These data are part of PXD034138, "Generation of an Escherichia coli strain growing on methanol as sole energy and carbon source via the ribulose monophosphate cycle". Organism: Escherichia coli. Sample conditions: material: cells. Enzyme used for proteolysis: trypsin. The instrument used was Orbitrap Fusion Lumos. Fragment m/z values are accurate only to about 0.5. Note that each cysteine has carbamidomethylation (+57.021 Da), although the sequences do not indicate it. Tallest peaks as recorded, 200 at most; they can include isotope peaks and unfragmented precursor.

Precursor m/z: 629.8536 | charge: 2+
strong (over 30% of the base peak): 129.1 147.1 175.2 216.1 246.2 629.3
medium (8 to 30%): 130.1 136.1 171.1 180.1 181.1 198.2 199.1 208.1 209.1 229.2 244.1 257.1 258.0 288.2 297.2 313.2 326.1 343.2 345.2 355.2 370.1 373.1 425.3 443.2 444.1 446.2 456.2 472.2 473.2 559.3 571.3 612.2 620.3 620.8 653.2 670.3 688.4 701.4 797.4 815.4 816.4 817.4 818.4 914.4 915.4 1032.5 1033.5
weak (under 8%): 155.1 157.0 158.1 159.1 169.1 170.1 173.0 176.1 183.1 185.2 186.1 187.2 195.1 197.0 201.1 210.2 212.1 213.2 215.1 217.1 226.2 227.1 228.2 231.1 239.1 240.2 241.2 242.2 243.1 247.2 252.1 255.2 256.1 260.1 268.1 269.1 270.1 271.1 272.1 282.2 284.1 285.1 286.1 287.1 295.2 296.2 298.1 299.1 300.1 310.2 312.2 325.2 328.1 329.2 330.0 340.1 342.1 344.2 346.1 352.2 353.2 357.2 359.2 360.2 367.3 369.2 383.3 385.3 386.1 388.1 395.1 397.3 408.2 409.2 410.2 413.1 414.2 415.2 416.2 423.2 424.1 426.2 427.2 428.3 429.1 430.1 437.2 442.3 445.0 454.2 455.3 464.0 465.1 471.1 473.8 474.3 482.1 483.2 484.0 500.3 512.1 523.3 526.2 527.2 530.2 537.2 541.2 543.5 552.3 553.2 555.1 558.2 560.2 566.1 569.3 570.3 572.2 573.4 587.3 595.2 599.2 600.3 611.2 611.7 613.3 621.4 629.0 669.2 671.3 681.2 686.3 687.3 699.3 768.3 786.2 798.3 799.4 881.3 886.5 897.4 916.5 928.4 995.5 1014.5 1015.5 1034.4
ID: GASKVDGAEVVVK
Confidence: firm
Not ruled out: none in contention
Modified residues: none
Calculated monoisotopic mass: 1257.6929 Da
Precursor mass error: -0.2 ppm
Measured neutral mass: 1257.693 Da
Specificity: one end was not made by the enzyme
Assignments:
y1	147.1
y2	246.2
y3	345.2
y4	444.1
y5	573.4
y7	701.4
y9	915.4
b2	129.1
b3	216.1
b5	443.2
b6	558.2
b8	686.3
b9	815.4
b10	914.4
y2-NH3	229.2
b3-H2O	198.2
b4-H2O	326.1
b5-H2O	425.3
b9-H2O	797.4
prec-H2O²⁺	620.8
y4 isotope	445.0
y9 isotope	916.5